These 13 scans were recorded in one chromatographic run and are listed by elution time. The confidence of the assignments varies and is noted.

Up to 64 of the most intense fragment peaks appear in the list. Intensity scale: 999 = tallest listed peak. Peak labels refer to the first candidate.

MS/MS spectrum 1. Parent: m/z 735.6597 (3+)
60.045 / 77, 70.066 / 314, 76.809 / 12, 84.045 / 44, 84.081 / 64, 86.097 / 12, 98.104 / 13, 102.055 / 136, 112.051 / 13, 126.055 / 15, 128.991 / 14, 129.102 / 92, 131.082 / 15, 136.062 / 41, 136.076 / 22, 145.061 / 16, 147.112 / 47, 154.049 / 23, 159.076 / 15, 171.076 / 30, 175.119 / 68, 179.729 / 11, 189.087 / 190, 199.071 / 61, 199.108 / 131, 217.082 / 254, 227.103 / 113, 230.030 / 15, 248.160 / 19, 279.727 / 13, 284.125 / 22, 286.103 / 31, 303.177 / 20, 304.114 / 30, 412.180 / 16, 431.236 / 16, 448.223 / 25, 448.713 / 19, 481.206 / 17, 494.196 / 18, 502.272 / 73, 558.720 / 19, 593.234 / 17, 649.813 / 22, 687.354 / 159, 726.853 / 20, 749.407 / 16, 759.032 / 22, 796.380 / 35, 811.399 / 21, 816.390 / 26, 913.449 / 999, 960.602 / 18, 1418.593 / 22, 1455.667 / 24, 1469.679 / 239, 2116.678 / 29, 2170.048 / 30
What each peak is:
m/z 175.119: y(1)
m/z 303.177: y(2)
m/z 431.236: y(3)
m/z 502.272: y(4)
m/z 687.354: y(6)
m/z 816.390: y(7)
m/z 913.449: y(8)
m/z 217.082: b(2)
m/z 304.114: b(3)
m/z 448.223: y(8)-H2O++
m/z 448.713: y(8)-NH3++
m/z 199.071: b(2)-H2O
m/z 286.103: b(3)-H2O
m/z 60.045: a(1)
m/z 189.087: a(2)
m/z 131.082: int SA-CO
m/z 145.061: int SG
m/z 159.076: int SA
m/z 199.108: int PE-CO
m/z 227.103: int PE
m/z 284.125: int PEG
m/z 412.180: int PEGQ
m/z 70.066: immonium P
m/z 84.045: immonium E-H2O
m/z 84.081: immonium K-NH3
m/z 102.055: immonium E
Possible sequences:
1) SESGEKNEGSESAPEGQAQQR, 90%
Molecular formula: C85H137N29O40
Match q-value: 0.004

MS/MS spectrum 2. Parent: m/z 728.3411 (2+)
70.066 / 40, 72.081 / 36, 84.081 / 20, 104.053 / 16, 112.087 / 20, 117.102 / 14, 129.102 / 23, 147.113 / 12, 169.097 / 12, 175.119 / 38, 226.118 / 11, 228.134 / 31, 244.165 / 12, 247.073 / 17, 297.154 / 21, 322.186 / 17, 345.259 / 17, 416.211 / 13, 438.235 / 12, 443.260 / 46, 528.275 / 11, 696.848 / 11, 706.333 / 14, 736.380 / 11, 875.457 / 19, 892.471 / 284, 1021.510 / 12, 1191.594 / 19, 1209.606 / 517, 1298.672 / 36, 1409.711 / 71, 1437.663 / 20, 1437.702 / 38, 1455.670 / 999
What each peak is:
m/z 175.119: y(1)
m/z 345.259: y(2)
m/z 1209.606: y(10)
m/z 247.073: b(2)
m/z 875.457: y(7)-NH3
m/z 438.235: y(7)-NH3++
m/z 1191.594: y(10)-H2O
m/z 1455.670: p
m/z 70.066: immonium P
m/z 104.053: immonium M
m/z 112.087: immonium R-NH3
Possible sequences:
1) MDSTEPAYSEK(me3)R, 40%

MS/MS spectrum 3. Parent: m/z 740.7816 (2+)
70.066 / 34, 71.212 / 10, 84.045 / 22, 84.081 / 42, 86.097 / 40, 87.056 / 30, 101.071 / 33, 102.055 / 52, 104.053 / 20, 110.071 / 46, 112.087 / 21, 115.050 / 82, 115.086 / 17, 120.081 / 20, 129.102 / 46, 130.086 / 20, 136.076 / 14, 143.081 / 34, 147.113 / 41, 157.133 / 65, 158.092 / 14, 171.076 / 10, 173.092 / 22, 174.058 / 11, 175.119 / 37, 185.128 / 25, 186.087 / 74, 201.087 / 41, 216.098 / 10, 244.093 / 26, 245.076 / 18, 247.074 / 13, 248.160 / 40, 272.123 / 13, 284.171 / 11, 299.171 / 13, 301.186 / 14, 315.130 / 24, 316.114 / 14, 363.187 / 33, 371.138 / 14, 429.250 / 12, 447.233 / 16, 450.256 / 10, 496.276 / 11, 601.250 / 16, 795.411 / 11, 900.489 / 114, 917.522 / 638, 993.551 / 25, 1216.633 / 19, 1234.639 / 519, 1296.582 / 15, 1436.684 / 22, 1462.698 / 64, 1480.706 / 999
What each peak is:
m/z 147.113: y(1)
m/z 248.160: y(2)
m/z 363.187: y(3)
m/z 115.050: b(1)
m/z 186.087: b(2)
m/z 315.130: b(3)
m/z 129.102: y(1)-H2O
m/z 130.086: y(1)-NH3
m/z 87.056: a(1)
m/z 158.092: a(2)
m/z 84.045: immonium E-H2O
m/z 84.081: immonium K-NH3
m/z 102.055: immonium E
Possible sequences:
1) (carb)-AAEDDEDDDVDTK, 40%

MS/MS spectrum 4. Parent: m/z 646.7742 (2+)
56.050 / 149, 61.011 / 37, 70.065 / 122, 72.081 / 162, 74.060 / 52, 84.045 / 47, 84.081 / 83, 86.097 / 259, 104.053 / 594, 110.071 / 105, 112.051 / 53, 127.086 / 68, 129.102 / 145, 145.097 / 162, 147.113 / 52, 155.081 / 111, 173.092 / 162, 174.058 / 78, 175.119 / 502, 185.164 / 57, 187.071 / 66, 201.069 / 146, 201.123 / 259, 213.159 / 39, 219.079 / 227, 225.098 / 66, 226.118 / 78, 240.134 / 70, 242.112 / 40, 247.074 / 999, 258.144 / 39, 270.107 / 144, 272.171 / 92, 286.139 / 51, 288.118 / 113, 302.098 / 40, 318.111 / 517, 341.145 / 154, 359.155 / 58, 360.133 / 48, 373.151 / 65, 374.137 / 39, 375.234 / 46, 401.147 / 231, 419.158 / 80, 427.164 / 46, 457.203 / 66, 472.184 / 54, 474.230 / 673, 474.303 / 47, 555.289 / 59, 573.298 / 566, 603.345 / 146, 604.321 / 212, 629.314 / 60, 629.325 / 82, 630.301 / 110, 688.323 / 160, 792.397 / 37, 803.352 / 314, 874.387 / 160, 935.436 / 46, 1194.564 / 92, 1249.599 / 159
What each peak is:
m/z 175.119: y(1)
m/z 474.230: y(4)
m/z 573.298: y(5)
m/z 688.323: y(6)
m/z 803.352: y(7)
m/z 874.387: y(8)
m/z 247.074: b(2)
m/z 318.111: b(3)
m/z 419.158: b(4)
m/z 457.203: y(4)-NH3
m/z 555.289: y(5)-H2O
m/z 401.147: b(4)-H2O
m/z 472.184: b(5)-H2O
m/z 219.079: a(2)
m/z 145.097: int AT-CO
m/z 155.081: int AT-H2O
m/z 173.092: int AT
m/z 187.071: int DA
m/z 270.107: int DAT-H2O
m/z 288.118: int DAT
m/z 302.098: int AN(deam)D
m/z 359.155: int DATA
m/z 70.065: immonium P
m/z 72.081: immonium V
m/z 74.060: immonium T
m/z 104.053: immonium M
Possible sequences:
1) MDATAN(deam)DVPSDR, 99%
Molecular formula: C50H81N15O23S
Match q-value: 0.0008

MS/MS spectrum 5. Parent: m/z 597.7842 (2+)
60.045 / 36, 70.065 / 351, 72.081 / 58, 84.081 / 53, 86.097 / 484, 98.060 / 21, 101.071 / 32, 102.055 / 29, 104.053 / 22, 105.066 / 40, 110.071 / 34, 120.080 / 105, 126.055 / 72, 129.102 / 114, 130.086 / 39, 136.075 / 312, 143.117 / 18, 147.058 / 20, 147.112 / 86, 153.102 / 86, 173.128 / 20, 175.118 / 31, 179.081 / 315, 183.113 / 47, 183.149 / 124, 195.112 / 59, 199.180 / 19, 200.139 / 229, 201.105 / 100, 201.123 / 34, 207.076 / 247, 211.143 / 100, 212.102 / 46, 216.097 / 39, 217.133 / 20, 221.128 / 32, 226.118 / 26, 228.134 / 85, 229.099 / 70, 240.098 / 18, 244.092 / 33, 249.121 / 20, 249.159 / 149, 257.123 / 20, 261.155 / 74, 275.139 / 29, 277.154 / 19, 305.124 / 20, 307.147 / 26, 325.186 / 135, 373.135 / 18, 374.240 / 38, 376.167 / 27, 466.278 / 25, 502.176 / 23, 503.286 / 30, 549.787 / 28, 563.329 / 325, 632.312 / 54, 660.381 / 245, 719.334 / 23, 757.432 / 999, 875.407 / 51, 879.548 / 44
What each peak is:
m/z 147.112: y(1)
m/z 261.155: y(2)
m/z 374.240: y(3)
m/z 503.286: y(4)
m/z 875.407: y(7)
m/z 207.076: b(1)
m/z 129.102: y(1)-H2O
m/z 130.086: y(1)-NH3
m/z 179.081: a(1)
m/z 373.135: int DQE
m/z 502.176: int DQEE
m/z 84.081: immonium K-NH3
m/z 86.097: immonium L/I
m/z 101.071: immonium Q
m/z 102.055: immonium E
m/z 136.075: immonium Y
Possible sequences:
1) (carb)-YIDQEELNK, 75%

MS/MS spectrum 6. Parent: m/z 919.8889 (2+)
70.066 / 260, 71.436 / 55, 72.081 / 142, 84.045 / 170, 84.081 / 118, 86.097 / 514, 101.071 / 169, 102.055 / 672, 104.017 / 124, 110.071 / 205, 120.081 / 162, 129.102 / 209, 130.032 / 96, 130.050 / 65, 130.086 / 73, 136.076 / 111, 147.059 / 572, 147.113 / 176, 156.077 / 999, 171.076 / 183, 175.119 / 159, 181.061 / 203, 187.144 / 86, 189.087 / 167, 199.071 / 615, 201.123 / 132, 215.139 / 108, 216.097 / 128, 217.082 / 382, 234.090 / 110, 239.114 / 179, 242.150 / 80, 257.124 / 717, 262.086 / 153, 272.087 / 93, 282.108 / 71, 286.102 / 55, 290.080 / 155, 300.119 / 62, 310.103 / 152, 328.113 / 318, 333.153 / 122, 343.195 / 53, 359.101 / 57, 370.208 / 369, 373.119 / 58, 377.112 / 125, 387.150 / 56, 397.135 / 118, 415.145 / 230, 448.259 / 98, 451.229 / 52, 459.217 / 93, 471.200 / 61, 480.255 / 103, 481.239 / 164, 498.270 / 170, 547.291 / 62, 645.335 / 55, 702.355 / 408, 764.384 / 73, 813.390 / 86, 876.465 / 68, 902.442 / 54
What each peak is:
m/z 156.077: y(1)
m/z 257.124: y(2)
m/z 370.208: y(3)
m/z 498.270: y(4)
m/z 645.335: y(5)
m/z 702.355: y(6)
m/z 217.082: b(2)
m/z 239.114: y(2)-H2O
m/z 480.255: y(4)-H2O
m/z 481.239: y(4)-NH3
m/z 813.390: y(7)-NH3
m/z 199.071: b(2)-H2O
m/z 328.113: b(3)-H2O
m/z 415.145: b(4)-H2O
m/z 102.055: a(1)
m/z 189.087: a(2)
m/z 187.144: int LT-CO
m/z 215.139: int LT
m/z 234.090: int SC(pam)-CO
m/z 242.150: int LQ
m/z 262.086: int SC(pam)
m/z 290.080: int C(pam)D
m/z 333.153: int QGF
m/z 343.195: int QLT
m/z 359.101: int SC(pam)D-H2O
m/z 377.112: int SC(pam)D
m/z 84.045: immonium E-H2O
m/z 86.097: immonium L/I
m/z 101.071: immonium Q
m/z 110.071: immonium H
m/z 120.081: immonium F
Possible sequences:
1) ESESC(pam)DC(pam)LQGFQLTH, 99%
Molecular formula: C75H115N21O29S2
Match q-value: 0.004

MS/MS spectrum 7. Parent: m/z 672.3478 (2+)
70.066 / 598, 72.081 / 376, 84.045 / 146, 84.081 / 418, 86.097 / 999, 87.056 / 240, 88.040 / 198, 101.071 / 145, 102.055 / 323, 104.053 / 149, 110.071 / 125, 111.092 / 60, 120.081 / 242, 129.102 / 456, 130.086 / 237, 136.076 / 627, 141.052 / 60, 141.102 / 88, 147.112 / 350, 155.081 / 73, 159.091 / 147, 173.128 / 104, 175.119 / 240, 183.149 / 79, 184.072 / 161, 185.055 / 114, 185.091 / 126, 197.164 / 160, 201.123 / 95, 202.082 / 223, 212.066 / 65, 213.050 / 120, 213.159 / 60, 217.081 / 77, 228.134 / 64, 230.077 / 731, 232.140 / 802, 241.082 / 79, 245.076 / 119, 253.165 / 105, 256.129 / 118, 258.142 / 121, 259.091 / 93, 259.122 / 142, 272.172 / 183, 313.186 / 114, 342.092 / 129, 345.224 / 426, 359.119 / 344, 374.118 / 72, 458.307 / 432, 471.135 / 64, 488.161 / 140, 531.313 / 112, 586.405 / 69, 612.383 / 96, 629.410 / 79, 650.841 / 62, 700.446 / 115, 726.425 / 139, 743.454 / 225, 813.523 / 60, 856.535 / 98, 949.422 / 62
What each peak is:
m/z 175.119: y(1)
m/z 232.140: y(2)
m/z 345.224: y(3)
m/z 458.307: y(4)
m/z 629.410: y(5)
m/z 743.454: y(6)
m/z 856.535: y(7)
m/z 230.077: b(2)
m/z 359.119: b(3)
m/z 488.161: b(4)
m/z 612.383: y(5)-NH3
m/z 726.425: y(6)-NH3
m/z 212.066: b(2)-H2O
m/z 213.050: b(2)-NH3
m/z 342.092: b(3)-NH3
m/z 471.135: b(4)-NH3
m/z 87.056: a(1)
m/z 202.082: a(2)
m/z 217.081: int DE-CO
m/z 228.134: int LN
m/z 241.082: int EE-H2O
m/z 245.076: int DE
m/z 259.091: int EE
m/z 374.118: int DEE
m/z 84.045: immonium E-H2O
m/z 86.097: immonium L/I
m/z 88.040: immonium D
m/z 102.055: immonium E
Possible sequences:
1) NDEELNK(carb)LLGR, 90%
Molecular formula: C55H94N18O21
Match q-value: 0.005

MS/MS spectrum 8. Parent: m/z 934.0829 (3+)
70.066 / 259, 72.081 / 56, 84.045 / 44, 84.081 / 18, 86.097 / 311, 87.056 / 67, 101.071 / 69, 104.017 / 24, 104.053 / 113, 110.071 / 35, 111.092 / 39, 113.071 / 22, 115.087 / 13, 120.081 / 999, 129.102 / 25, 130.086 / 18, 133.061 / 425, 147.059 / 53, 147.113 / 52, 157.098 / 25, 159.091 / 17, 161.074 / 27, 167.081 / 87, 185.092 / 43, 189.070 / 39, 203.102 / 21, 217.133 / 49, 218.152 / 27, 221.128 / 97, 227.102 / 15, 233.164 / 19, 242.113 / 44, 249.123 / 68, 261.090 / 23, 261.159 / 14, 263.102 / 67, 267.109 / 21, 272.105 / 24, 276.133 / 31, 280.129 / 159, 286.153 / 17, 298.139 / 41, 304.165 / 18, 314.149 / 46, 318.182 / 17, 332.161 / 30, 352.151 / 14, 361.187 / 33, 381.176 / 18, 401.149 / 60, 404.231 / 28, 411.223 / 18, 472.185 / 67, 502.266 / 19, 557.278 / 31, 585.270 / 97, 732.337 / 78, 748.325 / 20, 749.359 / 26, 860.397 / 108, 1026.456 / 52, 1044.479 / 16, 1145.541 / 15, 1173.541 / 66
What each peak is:
m/z 133.061: y(1)
m/z 280.129: y(2)
m/z 381.176: y(3)
m/z 748.325: y(6)
m/z 272.105: b(2)
m/z 401.149: b(3)
m/z 472.185: b(4)
m/z 585.270: b(5)
m/z 732.337: b(6)
m/z 860.397: b(7)
m/z 1044.479: b(9)
m/z 263.102: y(2)-NH3
m/z 1173.541: b(10)-H2O
m/z 147.059: a(1)
m/z 557.278: a(5)
m/z 157.098: int PS-CO
m/z 161.074: int GM-CO
m/z 167.081: int PS-H2O
m/z 185.092: int PS
m/z 189.070: int GM
m/z 203.102: int TT
m/z 221.128: int TF-CO
m/z 227.102: int PE
m/z 233.164: int LF-CO
m/z 249.123: int TF
m/z 261.090: int ME
m/z 261.159: int LF
m/z 267.109: int HE
m/z 276.133: int FQ
m/z 298.139: int PEA
m/z 314.149: int PSF-H2O
m/z 318.182: int FLG
m/z 332.161: int PSF
m/z 411.223: int PEAL
m/z 502.266: int PSFLG
m/z 70.066: immonium P
m/z 84.045: immonium E-H2O
m/z 86.097: immonium L/I
m/z 87.056: immonium N
m/z 101.071: immonium Q
m/z 104.053: immonium M
m/z 110.071: immonium H
m/z 120.081: immonium F
Possible sequences:
1) C(pam)PEALFQPSFLGMESC(pam)GIHETTFN, 90%
Molecular formula: C123H182N30O39S3
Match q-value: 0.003

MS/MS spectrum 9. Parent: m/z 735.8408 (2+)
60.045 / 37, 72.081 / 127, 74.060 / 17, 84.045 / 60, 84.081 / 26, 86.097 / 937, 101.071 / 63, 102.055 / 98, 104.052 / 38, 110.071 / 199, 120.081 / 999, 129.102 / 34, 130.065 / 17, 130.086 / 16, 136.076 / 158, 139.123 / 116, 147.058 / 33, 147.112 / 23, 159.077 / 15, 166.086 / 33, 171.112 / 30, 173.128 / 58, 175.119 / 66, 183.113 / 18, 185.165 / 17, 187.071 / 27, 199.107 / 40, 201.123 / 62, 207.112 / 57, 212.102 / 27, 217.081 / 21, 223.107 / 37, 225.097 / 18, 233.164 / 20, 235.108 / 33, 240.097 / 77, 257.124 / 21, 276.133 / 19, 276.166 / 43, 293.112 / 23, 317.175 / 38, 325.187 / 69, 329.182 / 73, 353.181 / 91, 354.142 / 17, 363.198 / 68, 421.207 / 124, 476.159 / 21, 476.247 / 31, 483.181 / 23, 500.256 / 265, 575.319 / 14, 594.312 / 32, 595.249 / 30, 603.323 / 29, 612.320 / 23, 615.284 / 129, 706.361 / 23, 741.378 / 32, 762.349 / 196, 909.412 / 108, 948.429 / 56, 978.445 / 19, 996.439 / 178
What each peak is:
m/z 166.086: y(1)
m/z 223.107: y(2)
m/z 421.207: y(4)
m/z 595.249: y(5)
m/z 201.123: b(2)
m/z 329.182: b(3)
m/z 476.247: b(4)
m/z 575.319: b(5)
m/z 183.113: b(2)-H2O
m/z 60.045: a(1)
m/z 173.128: a(2)
m/z 159.077: int TG
m/z 171.112: int PT-CO
m/z 199.107: int PT
m/z 276.133: int QF
m/z 476.159: int DWC(pam)
m/z 72.081: immonium V
m/z 74.060: immonium T
m/z 84.045: immonium Q-NH3
m/z 86.097: immonium L/I
m/z 101.071: immonium Q
m/z 120.081: immonium F
Possible sequences:
1) SIQFVDWC(pam)PTGF, 85%
Molecular formula: C69H95N15O19S
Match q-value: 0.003

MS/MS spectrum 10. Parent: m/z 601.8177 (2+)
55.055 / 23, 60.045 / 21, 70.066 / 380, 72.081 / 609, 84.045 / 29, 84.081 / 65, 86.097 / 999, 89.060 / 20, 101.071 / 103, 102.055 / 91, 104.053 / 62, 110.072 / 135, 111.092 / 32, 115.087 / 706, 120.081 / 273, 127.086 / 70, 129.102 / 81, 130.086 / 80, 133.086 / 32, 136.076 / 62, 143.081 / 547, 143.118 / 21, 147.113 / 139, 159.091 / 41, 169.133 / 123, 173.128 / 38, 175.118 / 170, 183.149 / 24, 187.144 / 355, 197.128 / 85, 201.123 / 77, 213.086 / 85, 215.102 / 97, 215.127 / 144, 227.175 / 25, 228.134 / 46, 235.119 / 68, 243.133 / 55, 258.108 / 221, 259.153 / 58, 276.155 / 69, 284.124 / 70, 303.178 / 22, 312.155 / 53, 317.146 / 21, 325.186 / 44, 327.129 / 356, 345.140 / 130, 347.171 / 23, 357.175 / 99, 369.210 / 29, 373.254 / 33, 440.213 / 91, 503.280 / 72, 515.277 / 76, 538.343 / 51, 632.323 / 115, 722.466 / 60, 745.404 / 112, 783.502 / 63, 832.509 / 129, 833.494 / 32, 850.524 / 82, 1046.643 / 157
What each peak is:
m/z 147.113: y(1)
m/z 276.155: y(2)
m/z 503.280: y(4)
m/z 632.323: y(5)
m/z 745.404: y(6)
m/z 143.081: b(1)
m/z 258.108: b(2)
m/z 345.140: b(3)
m/z 129.102: y(1)-H2O
m/z 130.086: y(1)-NH3
m/z 327.129: b(3)-H2O
m/z 440.213: b(4)-H2O
m/z 115.087: a(1)
m/z 317.146: a(3)
m/z 173.128: int SL-CO
m/z 201.123: int SL
m/z 227.175: int LL
m/z 228.134: int NL
m/z 243.133: int LE
m/z 357.175: int LEN
m/z 60.045: immonium S
m/z 72.081: immonium V
m/z 84.045: immonium E-H2O
m/z 84.081: immonium K-NH3
m/z 86.097: immonium L/I
m/z 102.055: immonium E
Possible sequences:
1) (carb)-VDSLLENLEK, 90%
Molecular formula: C51H87N13O20
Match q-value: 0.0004

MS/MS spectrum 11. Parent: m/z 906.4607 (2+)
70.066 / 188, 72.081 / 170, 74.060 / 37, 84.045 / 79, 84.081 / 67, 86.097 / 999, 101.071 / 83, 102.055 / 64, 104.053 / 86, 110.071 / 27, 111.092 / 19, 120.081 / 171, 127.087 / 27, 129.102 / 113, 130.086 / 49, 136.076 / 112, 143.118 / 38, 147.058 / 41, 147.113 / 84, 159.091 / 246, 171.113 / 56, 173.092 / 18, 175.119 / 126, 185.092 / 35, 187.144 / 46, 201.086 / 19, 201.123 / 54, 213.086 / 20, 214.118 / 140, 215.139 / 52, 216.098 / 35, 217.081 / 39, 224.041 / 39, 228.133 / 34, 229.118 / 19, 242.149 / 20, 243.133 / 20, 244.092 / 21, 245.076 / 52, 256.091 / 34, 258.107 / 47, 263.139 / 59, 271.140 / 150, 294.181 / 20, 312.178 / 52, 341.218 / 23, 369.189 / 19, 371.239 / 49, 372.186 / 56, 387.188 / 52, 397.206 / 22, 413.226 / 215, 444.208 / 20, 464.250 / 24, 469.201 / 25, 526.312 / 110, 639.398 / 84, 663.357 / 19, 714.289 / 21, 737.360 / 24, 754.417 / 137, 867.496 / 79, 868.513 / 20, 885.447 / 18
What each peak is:
m/z 175.119: y(1)
m/z 312.178: y(2)
m/z 413.226: y(3)
m/z 526.312: y(4)
m/z 639.398: y(5)
m/z 754.417: y(6)
m/z 867.496: y(7)
m/z 663.357: y(11)++
m/z 214.118: b(2)
m/z 271.140: b(3)
m/z 372.186: b(4)
m/z 469.201: b(5)-H2O
m/z 143.118: int LG-CO
m/z 171.113: int LG
m/z 187.144: int TI-CO
m/z 201.123: int ID-CO
m/z 215.139: int TI
m/z 217.081: int TD
m/z 229.118: int ID
m/z 245.076: int DE
m/z 387.188: int LGTD
m/z 74.060: immonium T
m/z 84.045: immonium E-H2O
m/z 86.097: immonium L/I
m/z 102.055: immonium E
m/z 110.071: immonium H
Possible sequences:
1) (carb)-GLGTDEDTIIDIITHR, 90%
Molecular formula: C76H126N22O29
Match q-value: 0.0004

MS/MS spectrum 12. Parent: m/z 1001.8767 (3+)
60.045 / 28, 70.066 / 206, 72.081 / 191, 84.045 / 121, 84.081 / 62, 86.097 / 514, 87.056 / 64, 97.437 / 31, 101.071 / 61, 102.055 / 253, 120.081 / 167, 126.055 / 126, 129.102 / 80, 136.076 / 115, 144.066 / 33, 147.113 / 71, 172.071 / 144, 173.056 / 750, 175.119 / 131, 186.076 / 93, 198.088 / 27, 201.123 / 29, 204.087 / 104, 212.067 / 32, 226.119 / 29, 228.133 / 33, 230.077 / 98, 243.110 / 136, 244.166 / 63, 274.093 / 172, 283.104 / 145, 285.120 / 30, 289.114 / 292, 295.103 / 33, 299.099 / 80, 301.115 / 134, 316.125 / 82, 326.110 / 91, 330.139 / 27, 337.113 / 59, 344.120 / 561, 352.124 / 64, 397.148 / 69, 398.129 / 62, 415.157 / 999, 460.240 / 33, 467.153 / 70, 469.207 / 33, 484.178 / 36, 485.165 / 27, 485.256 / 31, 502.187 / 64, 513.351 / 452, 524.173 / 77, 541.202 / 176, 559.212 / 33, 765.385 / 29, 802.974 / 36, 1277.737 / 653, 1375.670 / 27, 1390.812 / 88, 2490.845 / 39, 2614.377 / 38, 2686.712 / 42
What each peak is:
m/z 175.119: y(1)
m/z 513.351: y(4)
m/z 1277.737: y(11)
m/z 1390.812: y(12)
m/z 802.974: y(14)++
m/z 173.056: b(1)
m/z 230.077: b(2)
m/z 344.120: b(3)
m/z 415.157: b(4)
m/z 502.187: b(5)
m/z 559.212: b(6)
m/z 212.067: b(2)-H2O
m/z 326.110: b(3)-H2O
m/z 397.148: b(4)-H2O
m/z 398.129: b(4)-NH3
m/z 484.178: b(5)-H2O
m/z 485.165: b(5)-NH3
m/z 541.202: b(6)-H2O
m/z 316.125: a(3)
m/z 172.071: int GN
m/z 201.123: int SL
m/z 243.110: int GNA
m/z 330.139: int GNAS
m/z 60.045: immonium S
m/z 70.066: immonium P
m/z 72.081: immonium V
m/z 84.045: immonium E-H2O
m/z 84.081: immonium K-NH3
m/z 86.097: immonium L/I
m/z 87.056: immonium N
m/z 102.055: immonium E
Possible sequences:
1) (carb)-EGNASGVSLLEALDTILPPTRPTDKPLR, 40%

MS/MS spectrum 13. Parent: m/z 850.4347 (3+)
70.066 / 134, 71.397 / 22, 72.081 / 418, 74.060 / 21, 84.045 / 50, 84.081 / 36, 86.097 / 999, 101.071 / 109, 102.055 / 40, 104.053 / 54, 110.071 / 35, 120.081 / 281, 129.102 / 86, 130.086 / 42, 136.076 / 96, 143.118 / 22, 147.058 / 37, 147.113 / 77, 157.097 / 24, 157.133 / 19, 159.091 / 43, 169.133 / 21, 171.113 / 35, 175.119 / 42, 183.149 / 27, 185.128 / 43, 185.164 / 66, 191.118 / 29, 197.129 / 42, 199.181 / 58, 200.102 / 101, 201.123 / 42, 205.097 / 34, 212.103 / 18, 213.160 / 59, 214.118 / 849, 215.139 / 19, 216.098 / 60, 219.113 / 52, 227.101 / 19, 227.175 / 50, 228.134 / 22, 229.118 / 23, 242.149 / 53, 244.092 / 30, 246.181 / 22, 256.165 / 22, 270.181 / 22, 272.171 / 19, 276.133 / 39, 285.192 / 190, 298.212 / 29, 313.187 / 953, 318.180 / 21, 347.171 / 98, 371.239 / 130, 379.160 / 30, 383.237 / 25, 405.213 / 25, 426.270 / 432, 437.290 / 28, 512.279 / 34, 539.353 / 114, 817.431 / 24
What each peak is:
m/z 147.113: y(1)
m/z 74.060: y(1)++
m/z 246.181: y(2)
m/z 383.237: y(3)
m/z 512.279: y(4)
m/z 214.118: b(2)
m/z 313.187: b(3)
m/z 426.270: b(4)
m/z 539.353: b(5)
m/z 129.102: y(1)-H2O
m/z 130.086: y(1)-NH3
m/z 285.192: a(3)
m/z 157.133: int IA-CO
m/z 185.128: int IA
m/z 185.164: int LV-CO
m/z 191.118: int AF-CO
m/z 199.181: int LI-CO
m/z 213.160: int LV
m/z 216.098: int SQ
m/z 219.113: int AF
m/z 227.175: int LI
m/z 242.149: int LQ
m/z 298.212: int LIA
m/z 379.160: int SQY
m/z 405.213: int QYL
m/z 70.066: immonium P
m/z 72.081: immonium V
m/z 84.045: immonium E-H2O
m/z 84.081: immonium K-NH3
m/z 86.097: immonium L/I
m/z 101.071: immonium Q
m/z 102.055: immonium E
m/z 110.071: immonium H
m/z 120.081: immonium F
m/z 136.076: immonium Y
Possible sequences:
1) (carb)-GLVLIAFSQYLQQC(pam)PFDEHVK, 40%

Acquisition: Source organism: Homo sapiens. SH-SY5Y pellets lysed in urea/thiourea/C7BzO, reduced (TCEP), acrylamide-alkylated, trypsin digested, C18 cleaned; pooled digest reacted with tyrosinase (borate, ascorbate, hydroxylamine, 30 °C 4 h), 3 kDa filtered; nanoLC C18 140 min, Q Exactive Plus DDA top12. Conditions of this sample: strain: SH-SY5Y; material: cell lysate tryptic digest (pooled, untreated cells); treatment: none (unconverted control digest); dose: none. Cleavage enzyme: trypsin.